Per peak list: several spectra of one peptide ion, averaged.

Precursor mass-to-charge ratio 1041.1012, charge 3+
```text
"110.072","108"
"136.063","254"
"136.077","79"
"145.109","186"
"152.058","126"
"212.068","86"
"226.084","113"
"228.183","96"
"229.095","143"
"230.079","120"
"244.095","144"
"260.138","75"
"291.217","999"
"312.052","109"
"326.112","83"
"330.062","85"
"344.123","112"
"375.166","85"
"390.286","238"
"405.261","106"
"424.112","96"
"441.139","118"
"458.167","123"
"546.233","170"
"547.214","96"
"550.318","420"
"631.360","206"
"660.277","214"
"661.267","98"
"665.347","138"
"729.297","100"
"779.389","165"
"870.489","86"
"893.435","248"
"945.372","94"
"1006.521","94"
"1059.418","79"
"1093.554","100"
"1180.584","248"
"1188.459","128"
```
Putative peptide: (+144.10)-DDGNNS(+79.97)SENEVGGNNDVSSLNNDC(+57.02)VK(+144.10)
Confidence: toss-up, 60%
Other candidates: (+144.10)-DDGNNSS(+79.97)ENEVGGNNDVSSLNNDC(+57.02)VK(+144.10) (toss-up, 40%)
What each peak is (best match): 145.109 cleaved tag, 226.084 int EN-H2O, 229.095 int NN, 230.079 int ND, 244.095 int EN, 260.138 b1, 291.217 y1, 344.123 int NND, 375.166 b2, 390.286 y2, 546.233 b4, 550.318 y3, 660.277 b5, 665.347 y4, 729.297 b6-H3PO4, 779.389 y5, 893.435 y6, 945.372 b8-H3PO4, 1006.521 y7, 1059.418 b9-H3PO4, 1093.554 y8, 1180.584 y9, 1188.459 b10-H3PO4

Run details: The sample comes from Plasmodium falciparum. Fragmentation = HCD.